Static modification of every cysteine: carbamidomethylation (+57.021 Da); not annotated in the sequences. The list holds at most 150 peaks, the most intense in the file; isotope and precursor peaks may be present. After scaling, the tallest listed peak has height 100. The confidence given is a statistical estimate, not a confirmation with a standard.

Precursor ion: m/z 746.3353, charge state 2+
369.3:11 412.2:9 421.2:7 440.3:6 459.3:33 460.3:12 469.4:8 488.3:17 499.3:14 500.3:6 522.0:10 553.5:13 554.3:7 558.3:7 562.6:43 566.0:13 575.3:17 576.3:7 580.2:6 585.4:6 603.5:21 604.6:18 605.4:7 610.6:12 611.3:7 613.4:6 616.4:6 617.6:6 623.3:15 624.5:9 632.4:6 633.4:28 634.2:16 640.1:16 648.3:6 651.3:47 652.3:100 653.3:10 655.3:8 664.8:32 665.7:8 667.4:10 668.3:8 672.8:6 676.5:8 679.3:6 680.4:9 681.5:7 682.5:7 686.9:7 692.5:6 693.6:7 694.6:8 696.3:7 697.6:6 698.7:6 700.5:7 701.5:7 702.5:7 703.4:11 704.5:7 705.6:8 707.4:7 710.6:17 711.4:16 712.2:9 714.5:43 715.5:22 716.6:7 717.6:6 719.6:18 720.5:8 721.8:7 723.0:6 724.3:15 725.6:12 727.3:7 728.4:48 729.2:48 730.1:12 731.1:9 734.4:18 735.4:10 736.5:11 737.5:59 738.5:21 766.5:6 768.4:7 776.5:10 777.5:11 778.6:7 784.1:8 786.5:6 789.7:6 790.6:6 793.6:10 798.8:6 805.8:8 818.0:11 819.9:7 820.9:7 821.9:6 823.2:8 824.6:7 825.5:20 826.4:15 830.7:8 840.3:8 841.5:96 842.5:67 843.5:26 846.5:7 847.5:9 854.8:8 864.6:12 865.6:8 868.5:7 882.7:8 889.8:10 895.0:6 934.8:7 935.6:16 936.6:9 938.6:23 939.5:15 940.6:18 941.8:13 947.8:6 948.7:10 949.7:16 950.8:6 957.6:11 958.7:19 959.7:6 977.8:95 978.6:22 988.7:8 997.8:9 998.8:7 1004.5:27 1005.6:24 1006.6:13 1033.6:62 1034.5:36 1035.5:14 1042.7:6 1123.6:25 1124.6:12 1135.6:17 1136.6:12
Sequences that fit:
  APGMMYPPMM[Oxidation]PPR [60%]
  APGMMYPPM[Oxidation]MPPR [35%]
Same sequence; the site is what is uncertain.
Precursor neutral mass: 1490.656 Da
Fragment assignments for the first candidate: 369.3 = y_3, 841.5 = y_7, 1004.5 = y_8, 1135.6 = y_9, 488.3 = b_5, 651.3 = b_6, 1123.6 = b_10, 737.5 = prec-18^2+, 1124.6 = b_10 13C, 1136.6 = y_9 13C

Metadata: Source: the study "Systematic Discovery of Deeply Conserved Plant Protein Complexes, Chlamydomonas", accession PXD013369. Sample organism: Chlamydomonas reinhardtii. Conditions of this sample: run type: fraction series; strain: UTEX 2337 (cell wall-less); material: whole cells; extract: nuclear extract (CelLytic PN kit); method: size exclusion fractionation (BioSep-SEC-s4000), Orbitrap Fusion; fraction: 27. Digested with trypsin. Fragment masses are of low resolution, good to about 0.5 m/z.